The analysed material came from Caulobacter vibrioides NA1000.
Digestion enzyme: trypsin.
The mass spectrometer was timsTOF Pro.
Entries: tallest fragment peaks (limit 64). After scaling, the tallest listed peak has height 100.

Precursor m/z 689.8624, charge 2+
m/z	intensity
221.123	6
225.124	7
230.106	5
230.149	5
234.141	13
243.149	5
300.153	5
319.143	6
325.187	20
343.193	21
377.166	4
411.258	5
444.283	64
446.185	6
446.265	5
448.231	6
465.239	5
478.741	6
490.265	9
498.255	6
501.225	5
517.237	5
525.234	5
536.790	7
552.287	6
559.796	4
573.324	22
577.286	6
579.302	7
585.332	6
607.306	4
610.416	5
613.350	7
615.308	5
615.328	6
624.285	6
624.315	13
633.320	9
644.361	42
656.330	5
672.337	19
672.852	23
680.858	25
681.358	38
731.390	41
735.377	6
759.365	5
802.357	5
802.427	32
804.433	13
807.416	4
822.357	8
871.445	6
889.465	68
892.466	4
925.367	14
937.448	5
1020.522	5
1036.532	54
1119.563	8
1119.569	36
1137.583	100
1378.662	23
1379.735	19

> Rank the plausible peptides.
1. LQTFSASAEPLSK: very high, 99%

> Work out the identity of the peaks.
y(11) at 1137.583; y(9) at 889.465; y(4) at 444.283; y(10) at 1036.532; y(6) at 644.361; y(7) at 731.390; precursor-NH3++ at 681.358; y(11)-H2O at 1119.569; y(8) at 802.427; precursor-H2O++ at 680.858; y(5) at 573.324; b(3) at 343.193; b(3)-H2O at 325.187; y(12)-H2O++ at 624.315; y(2) at 234.141; b(4) at 490.265; y(12)++ at 633.320; b(2)-NH3 at 225.124; b(7) at 735.377; y(9)-H2O at 871.445